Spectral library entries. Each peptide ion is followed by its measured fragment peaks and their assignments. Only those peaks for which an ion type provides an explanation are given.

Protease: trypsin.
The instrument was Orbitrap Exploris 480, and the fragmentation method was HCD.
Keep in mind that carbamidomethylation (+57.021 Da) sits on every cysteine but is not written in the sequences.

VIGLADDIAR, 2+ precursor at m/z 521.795
143.118 5 IG-28 internal
157.133 3 LA-28 internal
171.113 5 IG internal
175.119 10 y1
185.129 2 LA internal
185.164 64 a2
201.123 6 DI-28 internal
213.159 15 b2
229.118 2 DI internal
242.149 2 GLA internal
270.180 14 b3
359.239 5 y3
472.267 2 y9^2
474.268 6 y4
589.294 8 y5
660.330 25 y6
773.414 6 y7
813.410 2 y8-17
830.435 100 y8
Reliability: firm, 99%

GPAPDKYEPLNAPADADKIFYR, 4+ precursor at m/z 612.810
102.055 7 imm(E)
120.081 12 imm(F)
127.087 55 a2
136.076 21 imm(Y)
141.102 11 PA-28 internal
155.082 82 b2
158.092 10 y1-17
169.097 13 PA internal
175.119 16 y1
183.149 17 PL-28 internal
186.087 8 NA internal
198.125 8 a3
211.145 10 PL internal
226.118 38 b3
284.123 14 APD internal
325.187 11 PLN internal
341.182 12 PDK internal
396.224 9 PLNA internal
478.230 15 b9^2
485.252 14 y3
504.243 7 PDKY internal
549.785 8 y9^2
598.310 100 y10^2
633.289 15 PDKYE internal
633.827 22 y11^2
690.849 34 y12^2
726.436 10 y5
729.354 8 b7
730.345 14 PDKYEP internal
741.706 10 y19^3
747.393 8 y13^2
795.919 20 y14^2
840.399 7 b8-18
841.455 8 y6
858.398 35 b8
912.492 8 y7
1027.527 16 y8
1068.542 8 b10
1098.555 11 y9
1195.612 32 y10
Reliability: firm, 99%

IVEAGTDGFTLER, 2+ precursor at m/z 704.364
102.055 7 imm(E)
120.080 8 imm(F)
173.092 6 EA-28 internal
175.118 18 y1
185.164 100 a2
187.144 22 TL-28 internal
201.087 10 EA internal
201.122 9 VE-28 internal
213.159 63 b2
215.139 19 TL internal
229.118 13 VE internal
230.115 5 AGT internal
258.107 9 EAG internal
300.155 12 VEA internal
342.202 24 b3
413.239 7 b4
417.249 5 y3
518.292 10 y4
665.362 5 y5
722.382 34 y6
837.408 22 y7
938.456 19 y8
977.472 6 y9-18
995.478 59 y9
1066.514 54 y10
1177.543 14 y11-18
1195.557 85 y11
1294.629 9 y12
Reliability: good, 90%